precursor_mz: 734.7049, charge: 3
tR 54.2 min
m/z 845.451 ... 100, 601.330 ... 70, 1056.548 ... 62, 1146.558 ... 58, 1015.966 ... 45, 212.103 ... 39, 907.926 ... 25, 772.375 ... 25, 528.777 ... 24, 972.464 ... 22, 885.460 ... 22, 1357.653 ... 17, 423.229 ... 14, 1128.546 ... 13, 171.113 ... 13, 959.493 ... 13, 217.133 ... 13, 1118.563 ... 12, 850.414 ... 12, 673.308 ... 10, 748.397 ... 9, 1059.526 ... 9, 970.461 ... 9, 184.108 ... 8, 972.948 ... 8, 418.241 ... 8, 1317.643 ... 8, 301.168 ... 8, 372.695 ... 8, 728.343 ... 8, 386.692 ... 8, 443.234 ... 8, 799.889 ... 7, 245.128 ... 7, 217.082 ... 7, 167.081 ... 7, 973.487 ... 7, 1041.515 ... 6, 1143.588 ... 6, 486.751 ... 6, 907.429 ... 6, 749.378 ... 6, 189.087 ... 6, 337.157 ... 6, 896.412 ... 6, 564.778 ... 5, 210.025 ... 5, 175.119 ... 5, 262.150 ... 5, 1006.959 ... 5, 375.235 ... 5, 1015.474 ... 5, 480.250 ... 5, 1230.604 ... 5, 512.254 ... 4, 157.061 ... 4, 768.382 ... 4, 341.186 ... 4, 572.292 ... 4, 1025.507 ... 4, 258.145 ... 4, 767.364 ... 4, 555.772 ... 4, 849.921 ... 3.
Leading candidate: LRENC(cam)VLSSSPNPFPEISR
Confidence in the match: almost certain, 99%
Alternative assignments: -
PTMs: carbamidomethylation on C5
Molecular formula: C94H152N28O31S
Theoretical neutral mass: 2201.0899 Da
Error: +1.3 ppm
Matched intensity: 71%
Order not shown by the fragments: L1-C5
What each peak is:
m/z 845.451 ... 100 "y7", 601.330 ... 70 "y5", 1056.548 ... 62 "y9", 1146.558 ... 58 "b10", 1015.966 ... 45 "unknown", 212.103 ... 39 "internal-PN", 907.926 ... 25 "unknown", 772.375 ... 25 "b6", 528.777 ... 24 "y9++", 972.464 ... 22 "unknown", 885.460 ... 22 "b7", 1357.653 ... 17 "b12", 423.229 ... 14 "y7++", 1128.546 ... 13 "b10-H2O", 171.113 ... 13 "unknown", 959.493 ... 13 "y8", 217.133 ... 13 "internal-PF-CO", 1118.563 ... 12 "a10", 850.414 ... 12 "unknown", 673.308 ... 10 "b5", 748.397 ... 9 "y6", 1059.526 ... 9 "b9", 970.461 ... 9 "unknown", 184.108 ... 8 "internal-PN-CO", 972.948 ... 8 "unknown", 418.241 ... 8 "unknown", 1317.643 ... 8 "y12", 301.168 ... 8 "y5++", 372.695 ... 8 "unknown", 728.343 ... 8 "unknown", 386.692 ... 8 "b6++", 443.234 ... 8 "b7++", 799.889 ... 7 "unknown", 245.128 ... 7 "internal-PF", 217.082 ... 7 "unknown", 167.081 ... 7 "unknown", 973.487 ... 7 "unknown", 1041.515 ... 6 "b9-H2O", 1143.588 ... 6 "y10", 486.751 ... 6 "b8++", 907.429 ... 6 "unknown", 749.378 ... 6 "unknown", 189.087 ... 6 "unknown", 337.157 ... 6 "b5++", 896.412 ... 6 "unknown", 564.778 ... 5 "b10-H2O++", 210.025 ... 5 "unknown", 175.119 ... 5 "y1", 262.150 ... 5 "y2", 1006.959 ... 5 "unknown", 375.235 ... 5 "y3", 1015.474 ... 5 "unknown", 480.250 ... 5 "y8++", 1230.604 ... 5 "y11", 512.254 ... 4 "unknown", 157.061 ... 4 "unknown", 768.382 ... 4 "unknown", 341.186 ... 4 "unknown", 572.292 ... 4 "y10++", 1025.507 ... 4 "unknown", 258.145 ... 4 "unknown", 767.364 ... 4 "unknown", 555.772 ... 4 "unknown", 849.921 ... 3 "b15++".
Probably co-isolated: GLSEDTTEETLKESFDGSVR (3+, m/z 734.01): 171.11 = b2, 258.15 = b3, 418.24 = y4, 767.36 = y7, 896.41 = y8

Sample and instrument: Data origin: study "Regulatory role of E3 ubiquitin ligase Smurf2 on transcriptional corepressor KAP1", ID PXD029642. Sampled organism(s): Homo sapiens. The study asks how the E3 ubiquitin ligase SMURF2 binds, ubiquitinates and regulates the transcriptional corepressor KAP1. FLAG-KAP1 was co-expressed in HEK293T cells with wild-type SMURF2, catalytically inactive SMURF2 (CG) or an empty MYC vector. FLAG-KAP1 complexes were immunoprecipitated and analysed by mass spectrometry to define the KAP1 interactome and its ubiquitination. Conditions of this sample: strain: HEK293T; material: cells; genotype: FLAG-KAP1 overexpression. Proteins were proteolysed with trypsin. The instrument was Q Exactive, and the fragmentation method was HCD.